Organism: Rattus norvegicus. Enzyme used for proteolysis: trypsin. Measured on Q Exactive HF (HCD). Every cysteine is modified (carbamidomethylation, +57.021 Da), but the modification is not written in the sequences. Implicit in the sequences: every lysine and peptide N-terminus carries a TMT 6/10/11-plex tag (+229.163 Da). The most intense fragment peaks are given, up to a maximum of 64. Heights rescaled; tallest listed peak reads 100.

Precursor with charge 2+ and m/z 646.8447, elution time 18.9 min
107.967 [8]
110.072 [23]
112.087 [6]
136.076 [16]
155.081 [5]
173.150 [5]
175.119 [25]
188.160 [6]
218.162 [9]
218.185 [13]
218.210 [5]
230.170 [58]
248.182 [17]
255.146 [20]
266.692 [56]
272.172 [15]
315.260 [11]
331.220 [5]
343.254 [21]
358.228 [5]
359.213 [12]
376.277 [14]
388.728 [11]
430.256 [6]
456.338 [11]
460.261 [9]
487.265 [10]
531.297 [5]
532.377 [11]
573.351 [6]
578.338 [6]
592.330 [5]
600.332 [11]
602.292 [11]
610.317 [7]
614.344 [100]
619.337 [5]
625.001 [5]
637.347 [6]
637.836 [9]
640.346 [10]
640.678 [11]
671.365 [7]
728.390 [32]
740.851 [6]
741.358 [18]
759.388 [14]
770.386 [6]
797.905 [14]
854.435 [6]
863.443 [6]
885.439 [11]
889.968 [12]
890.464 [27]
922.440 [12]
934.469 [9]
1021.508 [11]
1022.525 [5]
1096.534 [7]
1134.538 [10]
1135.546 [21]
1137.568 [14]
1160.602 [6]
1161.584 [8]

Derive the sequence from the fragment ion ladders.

A neutral mass of 1291.675 Da follows from the precursor at m/z 646.8447 with charge 2+.

The y series goes from the C-terminus, and its starting value is water plus a proton (19.018):
y1 175.119: +156.101 = R
y2 272.172: +97.053 = P
y? 863.443: +591.271 = an unassigned stretch
y? 934.469: +71.026 = A
MH+ minus the last y ion: 358.21 = E with the terminal +229.16

b series from the N-terminal end, starting value H+ (1.007):
b1 359.213: +358.206 = E with the terminal +229.16
b2 430.256: +71.043 = A
b3 531.297: +101.041 = T
b? 759.388: +228.091 = possibly M + P, or N + N (order not shown)
b? 922.440: +163.052 = Y
b? 1021.508: +99.068 = V
Remaining mass between the last b ion and MH+ - H2O: 253.16 = possibly P + R (order not shown)

Reading, N- to C-terminus: EAT<gap 228.091>YVPR (unresolved stretches are given as masses).

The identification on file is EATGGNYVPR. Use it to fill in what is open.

228.091 = GGN (calculated 228.086)
Peptide mass: 1291.672 Da (calculated).

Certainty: confident, 99%
Assigned peaks: 230.170 (tag ion), 175.119 (y1), 255.146 (y2-NH3), 136.076 (immonium Y), 272.172 (y2), 759.388 (b6), 922.440 (b7), 359.213 (b1), 1021.508 (b8), 637.836 (prec-H2O^2+), 934.469 (y9), 112.087 (immonium R-NH3), 863.443 (y8), 430.256 (b2), 531.297 (b3), 331.220 (a1)